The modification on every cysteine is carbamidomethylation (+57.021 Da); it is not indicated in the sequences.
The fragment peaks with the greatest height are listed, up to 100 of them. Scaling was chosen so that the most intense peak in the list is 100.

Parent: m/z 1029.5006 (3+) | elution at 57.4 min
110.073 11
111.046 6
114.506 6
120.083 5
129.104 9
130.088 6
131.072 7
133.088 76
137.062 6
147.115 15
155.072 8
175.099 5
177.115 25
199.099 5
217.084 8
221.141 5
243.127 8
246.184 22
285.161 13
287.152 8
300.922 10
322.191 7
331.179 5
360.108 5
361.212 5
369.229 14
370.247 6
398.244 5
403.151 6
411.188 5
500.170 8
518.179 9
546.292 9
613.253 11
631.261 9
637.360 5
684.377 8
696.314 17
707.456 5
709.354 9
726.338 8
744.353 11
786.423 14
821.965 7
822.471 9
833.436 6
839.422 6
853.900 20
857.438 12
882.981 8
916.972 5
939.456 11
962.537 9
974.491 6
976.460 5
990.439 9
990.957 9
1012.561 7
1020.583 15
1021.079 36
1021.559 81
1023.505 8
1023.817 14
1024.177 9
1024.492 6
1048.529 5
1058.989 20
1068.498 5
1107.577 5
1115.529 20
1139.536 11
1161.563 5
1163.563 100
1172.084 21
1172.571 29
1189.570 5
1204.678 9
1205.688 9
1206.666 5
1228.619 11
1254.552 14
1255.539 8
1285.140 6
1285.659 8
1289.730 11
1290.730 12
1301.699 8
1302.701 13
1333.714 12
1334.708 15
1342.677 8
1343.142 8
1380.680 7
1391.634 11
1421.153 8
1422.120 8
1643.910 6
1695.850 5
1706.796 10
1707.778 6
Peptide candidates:
- TGN[Deamidated]EDLIILHCLPAFHDAETEYGQDVK - 90%
Theoretical neutral mass: 3085.4339 Da
Mass error: +14.9 ppm
Backbone bonds with an ion: 18 of 26
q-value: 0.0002
Source protein: Ornithine carbamoyltransferase (argF, A0AAW8R9Z6)
Observed mass: 3085.480 Da
Order taken from the database: T1-E4, C11-L12, P13-F15, T20-E21, G23-Q24
Fragment ions:
- imm H, 110.073
- imm F, 120.083
- y(1)-H2O, 129.104
- y(1)-NH3, 130.088
- y(1), 147.115
- y(2), 246.184
- internal N[Deamidated]ED, 360.108
- y(3), 361.212
- b(4), 403.151
- y(7)-NH3^2, 411.188
- b(5)-H2O, 500.170
- b(5), 518.179
- y(5), 546.292
- b(6)-H2O, 613.253
- b(6), 631.261
- y(12)^2, 696.314
- y(6), 709.354
- b(7)-H2O, 726.338
- b(7), 744.353
- b(8)-H2O, 839.422
- y(15)^2, 853.900
- b(8), 857.438
- b(16)^2, 916.972
- y(8), 939.456
- b(17)^2, 974.491
- y(17)^2, 990.439
- parent-H2O^3, 1023.505
- parent-NH3^3, 1023.817
- y(18)^2, 1058.989
- y(9), 1068.498
- b(10), 1107.577
- y(19)^2, 1115.529
- y(10), 1139.536
- y(20)-NH3^2, 1163.563
- y(20)^2, 1172.084
- b(21)^2, 1189.570
- y(21)^2, 1228.619
- y(11), 1254.552
- y(22)^2, 1285.140
- y(23)^2, 1342.677
- b(12), 1380.680
- y(12), 1391.634
- b(25)^2, 1421.153
- b(15), 1695.850
- y(15), 1706.796

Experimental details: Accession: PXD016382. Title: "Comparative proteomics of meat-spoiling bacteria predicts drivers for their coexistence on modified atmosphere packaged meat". Sample details: material: bacterial cells; medium: meat simulation medium; time: exponential growth phase. Enzyme used for proteolysis: trypsin. The peptide ions were fragmented by HCD; the mass spectrometer was Q Exactive HF-X.